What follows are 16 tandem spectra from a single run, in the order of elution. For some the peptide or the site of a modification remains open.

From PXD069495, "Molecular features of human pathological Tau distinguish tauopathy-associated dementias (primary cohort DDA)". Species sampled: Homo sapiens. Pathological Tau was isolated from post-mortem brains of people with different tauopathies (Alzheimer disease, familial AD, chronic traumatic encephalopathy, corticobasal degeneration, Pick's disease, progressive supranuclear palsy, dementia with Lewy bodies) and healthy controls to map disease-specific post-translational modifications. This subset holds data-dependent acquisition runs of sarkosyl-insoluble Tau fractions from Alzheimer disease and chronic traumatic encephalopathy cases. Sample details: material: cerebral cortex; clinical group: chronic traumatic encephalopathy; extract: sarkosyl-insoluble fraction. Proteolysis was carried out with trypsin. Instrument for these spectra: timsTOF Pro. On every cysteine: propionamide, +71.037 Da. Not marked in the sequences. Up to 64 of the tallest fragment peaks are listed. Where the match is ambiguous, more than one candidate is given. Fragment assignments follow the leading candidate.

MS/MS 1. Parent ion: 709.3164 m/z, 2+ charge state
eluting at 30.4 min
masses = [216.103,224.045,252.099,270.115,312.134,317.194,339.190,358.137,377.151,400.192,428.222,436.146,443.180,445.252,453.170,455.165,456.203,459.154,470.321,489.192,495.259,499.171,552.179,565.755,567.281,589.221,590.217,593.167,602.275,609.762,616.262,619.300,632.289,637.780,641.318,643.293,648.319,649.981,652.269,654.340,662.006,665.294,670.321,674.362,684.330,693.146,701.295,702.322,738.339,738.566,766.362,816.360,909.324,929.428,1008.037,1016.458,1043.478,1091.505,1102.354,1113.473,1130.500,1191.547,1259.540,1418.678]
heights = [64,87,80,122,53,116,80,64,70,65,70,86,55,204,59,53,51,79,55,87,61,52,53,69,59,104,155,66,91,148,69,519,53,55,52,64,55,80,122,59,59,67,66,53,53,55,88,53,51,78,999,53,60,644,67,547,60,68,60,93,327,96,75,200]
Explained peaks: 317.194 is y3; 428.222 is y4-NH3; 445.252 is y4; 489.192 is b5; 565.755 is y9 2+; 602.275 is y5-NH3; 619.300 is y5; 766.362 is y6; 929.428 is y7; 1016.458 is y8; 1113.473 is y9-NH3; 1130.500 is y9; 1259.540 is y10
Ranked matches: {"ASENSYFCQAAR": "99%"}
Modifications: only the fixed ones
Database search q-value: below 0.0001

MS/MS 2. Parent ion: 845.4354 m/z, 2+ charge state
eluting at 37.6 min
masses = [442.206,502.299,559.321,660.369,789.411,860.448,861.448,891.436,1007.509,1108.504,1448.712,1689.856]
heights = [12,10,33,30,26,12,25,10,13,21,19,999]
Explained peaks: 559.321 is y5; 891.436 is y8; 1689.856 is p
Ranked matches: {"RVETALEACSLPSSR": "60%", "other": "40%"}

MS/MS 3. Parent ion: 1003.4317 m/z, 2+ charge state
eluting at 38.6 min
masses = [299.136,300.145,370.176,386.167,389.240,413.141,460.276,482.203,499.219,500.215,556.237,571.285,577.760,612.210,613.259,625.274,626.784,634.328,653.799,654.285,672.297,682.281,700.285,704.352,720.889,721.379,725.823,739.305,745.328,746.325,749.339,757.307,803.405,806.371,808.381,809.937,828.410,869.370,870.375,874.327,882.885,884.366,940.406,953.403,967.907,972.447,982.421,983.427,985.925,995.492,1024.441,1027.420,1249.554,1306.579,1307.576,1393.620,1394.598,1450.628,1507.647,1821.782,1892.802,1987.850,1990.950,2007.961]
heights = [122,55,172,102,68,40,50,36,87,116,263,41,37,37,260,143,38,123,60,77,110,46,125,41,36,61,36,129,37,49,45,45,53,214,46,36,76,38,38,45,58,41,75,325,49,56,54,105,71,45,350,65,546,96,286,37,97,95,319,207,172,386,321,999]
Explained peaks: 299.136 is b4; 370.176 is b5; 389.240 is y3; 460.276 is y4; 499.219 is b6; 556.237 is b7; 613.259 is b8; 625.274 is y12 2+; 634.328 is y5; 653.799 is y13 2+; 672.297 is a9; 682.281 is b9-H2O; 700.285 is b9; 725.823 is y15 2+; 739.305 is b10-H2O; 745.328 is y16-H2O 2+; 749.339 is y6; 757.307 is b10; 806.371 is y7; 882.885 is y19 2+; 953.403 is y8; 982.421 is b13; 1024.441 is y9; 1249.554 is y12; 1306.579 is y13; 1393.620 is y14; 1450.628 is y15; 1507.647 is y16; 1821.782 is y20; 1892.802 is y21
Ranked matches: {"[+42.0106]-AAGGAEGGSGPGAAM[+15.9949]GDCAEIK": "99%"}
Modifications: acetylation on the N-terminus and oxidation on M15
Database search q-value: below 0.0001

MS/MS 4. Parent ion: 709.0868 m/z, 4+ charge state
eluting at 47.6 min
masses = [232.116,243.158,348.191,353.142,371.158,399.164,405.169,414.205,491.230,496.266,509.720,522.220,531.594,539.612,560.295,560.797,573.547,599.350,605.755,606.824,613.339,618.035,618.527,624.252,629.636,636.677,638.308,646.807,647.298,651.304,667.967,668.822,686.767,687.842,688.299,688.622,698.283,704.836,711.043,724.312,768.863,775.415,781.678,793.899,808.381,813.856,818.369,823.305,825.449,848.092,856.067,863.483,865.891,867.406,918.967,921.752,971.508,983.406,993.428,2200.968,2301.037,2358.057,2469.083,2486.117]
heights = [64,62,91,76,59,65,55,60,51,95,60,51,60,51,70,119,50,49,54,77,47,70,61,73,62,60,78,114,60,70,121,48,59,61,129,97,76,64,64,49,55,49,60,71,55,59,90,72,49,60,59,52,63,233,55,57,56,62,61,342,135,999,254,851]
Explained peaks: 348.191 is b3; 560.295 is y10 2+; 613.339 is y5-NH3; 629.636 is y16 3+; 667.967 is y17 3+; 808.381 is y14 2+; 865.891 is y15 2+; 2301.037 is y20; 2358.057 is y21; 2469.083 is y22-NH3; 2486.117 is y22
Ranked matches: {"AYLQGVAEDRDYMSDSEVSSTRPTR": "90%"}
Modifications: none
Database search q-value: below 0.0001

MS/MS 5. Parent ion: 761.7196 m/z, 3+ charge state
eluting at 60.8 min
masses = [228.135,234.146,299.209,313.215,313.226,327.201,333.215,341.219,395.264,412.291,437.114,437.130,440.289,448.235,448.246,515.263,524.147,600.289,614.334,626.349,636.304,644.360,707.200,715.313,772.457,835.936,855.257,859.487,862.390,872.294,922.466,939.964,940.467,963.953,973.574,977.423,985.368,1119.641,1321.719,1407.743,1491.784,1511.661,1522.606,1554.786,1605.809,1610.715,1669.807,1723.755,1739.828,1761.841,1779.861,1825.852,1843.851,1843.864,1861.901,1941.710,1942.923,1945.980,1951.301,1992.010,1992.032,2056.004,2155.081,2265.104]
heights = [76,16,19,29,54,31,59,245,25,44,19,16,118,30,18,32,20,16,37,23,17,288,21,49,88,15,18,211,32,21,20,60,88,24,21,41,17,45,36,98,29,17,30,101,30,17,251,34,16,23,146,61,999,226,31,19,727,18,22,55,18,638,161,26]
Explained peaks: 228.135 is b3; 234.146 is y2; 313.226 is a4; 333.215 is y3; 341.219 is b4; 412.291 is a5; 437.114 is int. CDM[+15.9949]; 440.289 is b5; 448.235 is y4; 524.147 is int. CDM[+15.9949]S; 614.334 is b6; 626.349 is y6-H2O; 644.360 is y6; 772.457 is y7; 859.487 is y8; 1119.641 is y10; 1407.743 is y13; 1554.786 is y14; 1605.809 is y15-CH4SO; 1669.807 is y15; 1779.861 is y16-CH4SO; 1825.852 is y16-H2O; 1843.851 is y16; 1942.923 is y17; 1992.010 is y18-CH4SO; 2056.004 is y18; 2155.081 is y19
Ranked matches: {"GAVLVCDM[+15.9949]SSNFLSKPVDVSK": "99%"}
Modifications: oxidation on M8
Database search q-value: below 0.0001

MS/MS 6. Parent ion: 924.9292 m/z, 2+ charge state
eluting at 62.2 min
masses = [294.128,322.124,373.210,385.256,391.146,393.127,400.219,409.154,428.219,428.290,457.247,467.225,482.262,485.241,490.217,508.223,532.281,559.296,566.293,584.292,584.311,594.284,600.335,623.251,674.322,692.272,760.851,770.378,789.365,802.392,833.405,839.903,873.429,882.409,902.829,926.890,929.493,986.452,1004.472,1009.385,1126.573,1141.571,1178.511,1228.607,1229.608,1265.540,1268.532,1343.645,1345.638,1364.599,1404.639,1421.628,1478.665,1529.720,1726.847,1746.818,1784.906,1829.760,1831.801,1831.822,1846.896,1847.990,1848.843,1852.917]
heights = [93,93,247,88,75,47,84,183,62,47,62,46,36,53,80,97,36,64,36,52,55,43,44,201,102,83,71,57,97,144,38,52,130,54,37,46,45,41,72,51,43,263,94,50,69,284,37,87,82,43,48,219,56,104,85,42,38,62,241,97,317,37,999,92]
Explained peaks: 385.256 is y3; 393.127 is int. SCM; 400.219 is a5; 428.219 is b5; 467.225 is b6-H2O; 485.241 is b6; 559.296 is y4; 566.293 is b7-H2O; 584.311 is b7; 674.322 is y5; 760.851 is y13 2+; 789.365 is y14 2+; 802.392 is y6; 873.429 is y7; 986.452 is y8-H2O; 1004.472 is y8; 1178.511 is y9; 1265.540 is y10; 1364.599 is y11; 1421.628 is y12; 1848.843 is p
Ranked matches: {"DGVGVGVSCMAQDCPLR": "99%"}
Modifications: only the fixed ones
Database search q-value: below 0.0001

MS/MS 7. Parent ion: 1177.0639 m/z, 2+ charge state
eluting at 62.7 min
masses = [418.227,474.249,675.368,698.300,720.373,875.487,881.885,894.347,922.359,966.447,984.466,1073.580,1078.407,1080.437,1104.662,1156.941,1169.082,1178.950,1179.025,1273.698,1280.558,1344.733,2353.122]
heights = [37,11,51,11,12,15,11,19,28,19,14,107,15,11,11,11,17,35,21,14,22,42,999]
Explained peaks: 418.227 is y4; 675.368 is y7; 875.487 is y9; 922.359 is b8; 1073.580 is y11; 1080.437 is b10; 1273.698 is y13; 1280.558 is b12; 1344.733 is y14; 2353.122 is p
Ranked matches: {"WETTM[+15.9949]GEASASIPTTVGSLPSSK": "90%"}
Modifications: oxidation on M5
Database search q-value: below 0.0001

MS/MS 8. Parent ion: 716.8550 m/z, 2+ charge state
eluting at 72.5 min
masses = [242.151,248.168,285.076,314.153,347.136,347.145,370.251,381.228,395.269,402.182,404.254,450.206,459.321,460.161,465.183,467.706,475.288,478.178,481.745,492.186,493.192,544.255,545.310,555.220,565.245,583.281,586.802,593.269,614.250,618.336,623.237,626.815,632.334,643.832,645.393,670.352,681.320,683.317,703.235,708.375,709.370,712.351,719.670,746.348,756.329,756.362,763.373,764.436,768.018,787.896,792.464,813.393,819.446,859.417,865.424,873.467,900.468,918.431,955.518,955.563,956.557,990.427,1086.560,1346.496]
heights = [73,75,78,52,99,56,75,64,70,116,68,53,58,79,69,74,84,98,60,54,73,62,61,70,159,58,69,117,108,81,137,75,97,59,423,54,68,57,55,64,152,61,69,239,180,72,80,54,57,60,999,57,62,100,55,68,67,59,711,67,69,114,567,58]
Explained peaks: 242.151 is int. GLA; 347.136 is b4; 404.254 is y4; 460.161 is b5-H2O; 475.288 is y5; 478.178 is b5; 623.237 is b6-H2O; 645.393 is y7; 792.464 is y8; 955.518 is y9; 1086.560 is y10
Ranked matches: {"TGGMMYFGLAGVTK": "90%"}
Modifications: none
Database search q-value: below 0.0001

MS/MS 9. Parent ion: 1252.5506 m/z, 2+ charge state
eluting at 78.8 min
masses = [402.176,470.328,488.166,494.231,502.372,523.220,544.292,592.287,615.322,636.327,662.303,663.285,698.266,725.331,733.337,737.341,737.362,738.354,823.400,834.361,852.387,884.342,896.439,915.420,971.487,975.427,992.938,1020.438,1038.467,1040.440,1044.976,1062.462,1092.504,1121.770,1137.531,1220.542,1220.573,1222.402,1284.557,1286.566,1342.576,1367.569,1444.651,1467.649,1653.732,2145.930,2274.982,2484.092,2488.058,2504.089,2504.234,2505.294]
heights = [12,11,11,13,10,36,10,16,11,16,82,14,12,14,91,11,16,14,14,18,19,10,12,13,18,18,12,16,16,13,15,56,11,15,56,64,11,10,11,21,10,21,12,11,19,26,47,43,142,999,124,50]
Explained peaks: 523.220 is b4; 662.303 is y6; 733.337 is y7; 737.362 is b6; 834.361 is b7-H2O; 852.387 is b7; 975.427 is y9; 1020.438 is b8-H2O; 1038.467 is b8; 1062.462 is y10; 1137.531 is b9; 1220.542 is y12; 1220.573 is b10-CH4SO; 1284.557 is b10; 1367.569 is y13; 2504.089 is p
Ranked matches: {"MVEYLTDWVM[+15.9949]GTSNQAADDDVK": "90%"}
Modifications: oxidation on M10
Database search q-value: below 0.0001

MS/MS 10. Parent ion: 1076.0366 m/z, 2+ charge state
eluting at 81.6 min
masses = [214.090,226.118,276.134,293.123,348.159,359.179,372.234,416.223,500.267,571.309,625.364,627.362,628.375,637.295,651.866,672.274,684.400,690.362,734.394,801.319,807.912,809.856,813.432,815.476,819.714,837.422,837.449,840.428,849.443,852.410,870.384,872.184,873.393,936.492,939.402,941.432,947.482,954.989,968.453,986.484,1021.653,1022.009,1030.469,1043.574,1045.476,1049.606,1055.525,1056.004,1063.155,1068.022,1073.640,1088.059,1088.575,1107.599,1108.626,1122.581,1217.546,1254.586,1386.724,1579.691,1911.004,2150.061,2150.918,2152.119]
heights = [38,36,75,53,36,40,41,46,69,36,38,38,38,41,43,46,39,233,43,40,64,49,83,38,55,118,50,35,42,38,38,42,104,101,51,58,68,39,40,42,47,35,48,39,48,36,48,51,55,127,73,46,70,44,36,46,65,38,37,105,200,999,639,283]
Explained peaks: 672.274 is b6-NH3; 690.362 is y6; 801.319 is b7-NH3; 837.422 is y7; 936.492 is y8; 1045.476 is b9; 1088.575 is y10-H2O
Ranked matches: {"ENLM[+15.9949]NAENLGIVFGPTLM[+15.9949]R": "60%", "other": "40%"}

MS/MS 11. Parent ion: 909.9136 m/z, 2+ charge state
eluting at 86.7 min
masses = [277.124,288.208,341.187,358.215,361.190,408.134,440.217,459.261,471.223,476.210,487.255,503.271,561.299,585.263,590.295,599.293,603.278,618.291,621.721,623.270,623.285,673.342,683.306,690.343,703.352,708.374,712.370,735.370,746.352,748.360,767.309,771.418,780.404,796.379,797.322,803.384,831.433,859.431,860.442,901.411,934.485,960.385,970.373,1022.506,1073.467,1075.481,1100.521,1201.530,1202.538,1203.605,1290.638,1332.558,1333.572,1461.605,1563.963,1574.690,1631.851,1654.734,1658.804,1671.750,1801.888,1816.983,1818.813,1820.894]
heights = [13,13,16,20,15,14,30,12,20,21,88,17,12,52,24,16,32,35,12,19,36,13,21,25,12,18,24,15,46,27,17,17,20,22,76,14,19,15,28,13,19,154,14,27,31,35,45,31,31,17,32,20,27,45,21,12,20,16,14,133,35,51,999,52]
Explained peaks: 358.215 is b3; 361.190 is y3; 459.261 is a4; 471.223 is int. PLEM; 476.210 is y4; 487.255 is b4; 590.295 is a5; 618.291 is b5; 623.285 is y5; 712.370 is int. PLEMQI; 746.352 is b6; 797.322 is y6; 859.431 is b7; 901.411 is p-NH3 2+; 960.385 is y7; 1022.506 is b8; 1073.467 is y8; 1201.530 is y9; 1202.538 is y9 isotope; 1332.558 is y10; 1333.572 is y10 isotope; 1461.605 is y11; 1574.690 is y12; 1654.734 is y13-NH3; 1671.750 is y13; 1818.813 is p
Ranked matches: {"FPLEMQIYCFDADR": "99%"}
Modifications: only the fixed ones
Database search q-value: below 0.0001

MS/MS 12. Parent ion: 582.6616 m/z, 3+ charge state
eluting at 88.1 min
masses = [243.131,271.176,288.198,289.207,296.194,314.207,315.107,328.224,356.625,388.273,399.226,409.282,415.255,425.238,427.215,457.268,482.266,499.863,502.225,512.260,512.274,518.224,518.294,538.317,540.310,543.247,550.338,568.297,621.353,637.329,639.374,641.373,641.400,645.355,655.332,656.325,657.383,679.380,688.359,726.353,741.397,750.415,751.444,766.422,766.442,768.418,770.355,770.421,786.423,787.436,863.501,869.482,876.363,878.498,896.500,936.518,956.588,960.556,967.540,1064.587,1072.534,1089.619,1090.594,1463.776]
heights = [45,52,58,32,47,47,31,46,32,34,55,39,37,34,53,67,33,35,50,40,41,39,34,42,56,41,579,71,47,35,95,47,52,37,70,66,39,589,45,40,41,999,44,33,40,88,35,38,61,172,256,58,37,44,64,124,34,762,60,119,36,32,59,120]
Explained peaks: 271.176 is y2-NH3; 288.198 is y2; 296.194 is b3-H2O; 314.207 is b3; 328.224 is int. TLI; 409.282 is b4-H2O; 457.268 is int. TLIE; 538.317 is b5-H2O; 550.338 is y4; 639.374 is b6-H2O; 657.383 is b6; 679.380 is y5; 750.415 is y6; 768.418 is b7-H2O; 786.423 is b7; 863.501 is y7; 960.556 is y8
Ranked matches: {"VTLIETEPLAEYVIR": "99%"}
Modifications: none
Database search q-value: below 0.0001

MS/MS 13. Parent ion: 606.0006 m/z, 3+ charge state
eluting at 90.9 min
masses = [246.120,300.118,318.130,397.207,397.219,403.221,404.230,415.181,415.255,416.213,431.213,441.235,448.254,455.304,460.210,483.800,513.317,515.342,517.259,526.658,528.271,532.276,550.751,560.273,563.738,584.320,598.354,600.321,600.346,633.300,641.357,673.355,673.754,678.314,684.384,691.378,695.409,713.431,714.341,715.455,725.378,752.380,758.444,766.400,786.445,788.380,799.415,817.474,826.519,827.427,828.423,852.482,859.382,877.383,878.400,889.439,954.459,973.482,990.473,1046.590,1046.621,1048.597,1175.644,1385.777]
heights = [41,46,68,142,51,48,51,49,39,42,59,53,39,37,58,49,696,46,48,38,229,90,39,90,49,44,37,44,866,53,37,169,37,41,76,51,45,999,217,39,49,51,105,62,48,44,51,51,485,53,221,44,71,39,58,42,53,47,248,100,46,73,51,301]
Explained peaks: 300.118 is b3-H2O; 318.130 is b3; 397.207 is int. PLEG; 403.221 is a4; 431.213 is b4; 513.317 is y4; 528.271 is b5; 560.273 is int. PLEGY; 600.321 is p-NH3 3+; 600.346 is y5; 641.357 is b6; 673.355 is int. PLEGYL; 684.384 is y12-H2O 2+; 695.409 is y6-H2O; 713.431 is y6; 752.380 is b7-H2O; 799.415 is a8; 826.519 is y7; 827.427 is b8; 990.473 is b9; 1046.590 is y9; 1175.644 is y10; 1385.777 is y12
Ranked matches: {"TTDIPLEGYLLSPIQR": "99%"}
Modifications: none
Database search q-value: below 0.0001

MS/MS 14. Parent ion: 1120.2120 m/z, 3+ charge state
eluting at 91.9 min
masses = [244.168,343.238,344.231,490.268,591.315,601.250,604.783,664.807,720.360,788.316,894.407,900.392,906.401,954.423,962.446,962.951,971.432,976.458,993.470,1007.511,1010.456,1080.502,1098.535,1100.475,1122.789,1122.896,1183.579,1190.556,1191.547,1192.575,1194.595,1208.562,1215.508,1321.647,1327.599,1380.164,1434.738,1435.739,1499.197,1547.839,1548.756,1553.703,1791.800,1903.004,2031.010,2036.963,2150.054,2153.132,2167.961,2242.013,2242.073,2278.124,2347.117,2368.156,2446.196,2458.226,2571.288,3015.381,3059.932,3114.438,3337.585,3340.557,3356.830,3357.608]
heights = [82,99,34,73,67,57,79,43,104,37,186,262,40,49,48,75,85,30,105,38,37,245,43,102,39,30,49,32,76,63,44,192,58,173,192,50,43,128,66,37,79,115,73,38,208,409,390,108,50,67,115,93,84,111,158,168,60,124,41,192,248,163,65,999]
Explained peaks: 244.168 is y2; 343.238 is y3; 490.268 is y4; 591.315 is y5; 601.250 is b6; 604.783 is y10 2+; 720.360 is y6; 894.407 is y7; 900.392 is b9; 971.432 is b10; 976.458 is y8-NH3; 993.470 is y8; 1007.511 is y17-NH3 2+; 1080.502 is y9; 1098.535 is p-CH4SO 3+; 1100.475 is b11; 1190.556 is y10-H2O; 1191.547 is y10-NH3; 1208.562 is y10; 1321.647 is y11; 1327.599 is b13; 1434.738 is y12; 1435.739 is y12 isotope; 1547.839 is y13; 1553.703 is b15; 2031.010 is y17; 2036.963 is b19; 2150.054 is b20; 2278.124 is b21; 2347.117 is b22-H2O; 2446.196 is b23-H2O; 2458.226 is y21; 2571.288 is y22; 3015.381 is b27; 3114.438 is b28; 3357.608 is p
Ranked matches: {"GEAVDEGEIAENLPEQEILIQSVCETM[+15.9949]VPK picked at isotope +1": "90%"}
Modifications: oxidation on M27

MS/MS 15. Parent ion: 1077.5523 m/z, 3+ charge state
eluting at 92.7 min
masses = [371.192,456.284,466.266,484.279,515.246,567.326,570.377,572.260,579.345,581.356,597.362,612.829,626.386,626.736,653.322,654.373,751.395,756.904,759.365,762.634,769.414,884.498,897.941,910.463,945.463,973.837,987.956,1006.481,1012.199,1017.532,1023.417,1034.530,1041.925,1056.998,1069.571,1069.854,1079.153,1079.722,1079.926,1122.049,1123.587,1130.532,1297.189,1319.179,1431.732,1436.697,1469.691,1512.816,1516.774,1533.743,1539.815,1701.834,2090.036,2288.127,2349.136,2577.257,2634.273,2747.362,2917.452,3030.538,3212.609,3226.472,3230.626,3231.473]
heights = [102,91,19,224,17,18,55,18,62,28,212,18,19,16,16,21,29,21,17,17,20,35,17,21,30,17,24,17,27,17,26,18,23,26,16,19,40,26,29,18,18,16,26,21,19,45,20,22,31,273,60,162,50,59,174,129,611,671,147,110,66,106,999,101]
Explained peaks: 371.192 is b4; 456.284 is a5; 466.266 is b5-H2O; 484.279 is b5; 572.260 is y9 2+; 579.345 is b6-H2O; 597.362 is b6; 626.386 is a7; 654.373 is b7; 751.395 is b8-H2O; 769.414 is b8; 945.463 is y17 2+; 1034.530 is y30 3+; 1123.587 is b12-H2O; 1436.697 is y12; 1533.743 is y13; 1701.834 is y15; 2090.036 is y19; 2349.136 is y22; 2577.257 is y24; 2634.273 is y25; 2747.362 is y26; 2917.452 is y28; 3030.538 is y29; 3230.626 is p
Ranked matches: {"EALGIIGDISTATVSTPAPPPVDDSWIQHSR": "90%"}
Modifications: none
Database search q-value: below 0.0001

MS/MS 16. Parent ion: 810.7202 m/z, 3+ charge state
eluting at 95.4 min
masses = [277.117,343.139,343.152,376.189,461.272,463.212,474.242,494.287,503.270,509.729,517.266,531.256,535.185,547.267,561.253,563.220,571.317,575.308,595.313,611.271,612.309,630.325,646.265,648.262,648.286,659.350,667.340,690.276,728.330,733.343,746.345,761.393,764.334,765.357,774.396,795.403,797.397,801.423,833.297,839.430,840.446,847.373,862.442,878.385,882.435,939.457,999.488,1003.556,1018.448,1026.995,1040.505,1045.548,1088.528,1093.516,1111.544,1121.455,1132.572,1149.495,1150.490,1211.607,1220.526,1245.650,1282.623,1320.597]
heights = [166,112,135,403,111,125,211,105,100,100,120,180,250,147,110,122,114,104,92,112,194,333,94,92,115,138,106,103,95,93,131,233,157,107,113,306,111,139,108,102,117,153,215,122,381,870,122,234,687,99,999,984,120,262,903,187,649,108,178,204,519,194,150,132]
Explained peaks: 343.139 is b3-H2O; 474.242 is b4; 531.256 is b5; 547.267 is y10-H2O 2+; 612.309 is b6-H2O; 630.325 is b6; 795.403 is y6; 882.435 is y7; 939.457 is y8; 1018.448 is b10; 1026.995 is y20-NH3 2+; 1040.505 is y9; 1093.516 is y10-H2O; 1111.544 is y10; 1149.495 is b11; 1220.526 is b12
Ranked matches: {"VSCLGVTDDGMAVATGSWDSFLK": "99%"}
Modifications: only the fixed ones
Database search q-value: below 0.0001